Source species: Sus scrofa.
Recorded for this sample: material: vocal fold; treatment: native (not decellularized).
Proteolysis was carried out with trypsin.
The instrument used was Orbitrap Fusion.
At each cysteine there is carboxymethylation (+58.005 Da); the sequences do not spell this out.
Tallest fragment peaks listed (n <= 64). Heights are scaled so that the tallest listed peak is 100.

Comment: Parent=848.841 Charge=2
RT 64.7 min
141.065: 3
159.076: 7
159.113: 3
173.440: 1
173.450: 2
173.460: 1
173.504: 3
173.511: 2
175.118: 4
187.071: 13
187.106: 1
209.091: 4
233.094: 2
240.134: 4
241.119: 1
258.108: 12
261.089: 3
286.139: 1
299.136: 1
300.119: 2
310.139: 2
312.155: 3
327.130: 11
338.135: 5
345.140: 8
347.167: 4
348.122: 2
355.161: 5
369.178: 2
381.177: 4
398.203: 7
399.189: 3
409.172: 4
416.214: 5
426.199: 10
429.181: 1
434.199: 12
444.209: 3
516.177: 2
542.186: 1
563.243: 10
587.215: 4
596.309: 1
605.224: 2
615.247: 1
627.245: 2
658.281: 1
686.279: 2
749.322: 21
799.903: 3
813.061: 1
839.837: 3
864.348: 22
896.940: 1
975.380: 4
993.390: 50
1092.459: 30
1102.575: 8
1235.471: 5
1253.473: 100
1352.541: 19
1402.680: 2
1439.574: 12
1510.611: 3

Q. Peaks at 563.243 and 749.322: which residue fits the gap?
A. Peak-to-peak difference 186.079; matches tryptophan (W), residue mass 186.079.

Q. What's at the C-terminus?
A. The residue is arginine (R).

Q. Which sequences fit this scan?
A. GEASVCVEDWESGDR, firm, 99%

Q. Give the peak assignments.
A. 175.118 = y1 +R, 347.167 = y3 +GD, 434.199 = y4 +S, 563.243 = y5 +E, 749.322 = y6 +W, 864.348 = y7 +D, 993.390 = y8 +E, 1092.459 = y9 +V, 1253.473 = y10 +C, 627.245 = y10++, 1352.541 = y11 +V, 1439.574 = y12 +S, 1510.611 = y13 +A, 187.071 = b2 +GE, 258.108 = b3 +A, 345.140 = b4 +S, 444.209 = b5 +V, 605.224 = b6 +C, 975.380 = y8-H2O, 1235.471 = y10-H2O, 327.130 = b4-H2O, 426.199 = b5-H2O, 587.215 = b6-H2O, 686.279 = b7-H2O, 159.076 = a2, 416.214 = a5, 839.837 = precursor-H2O++, 159.113 = internal SV-CO, 187.106 = internal SV, 233.094 = internal VC-CO, 261.089 = internal VC, 348.122 = internal SVC

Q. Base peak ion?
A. That's y10 at m/z 1253.473, in other words the last 10 residues (CVEDWESGDR), charge 1+.

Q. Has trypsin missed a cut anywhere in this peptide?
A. Count: 0.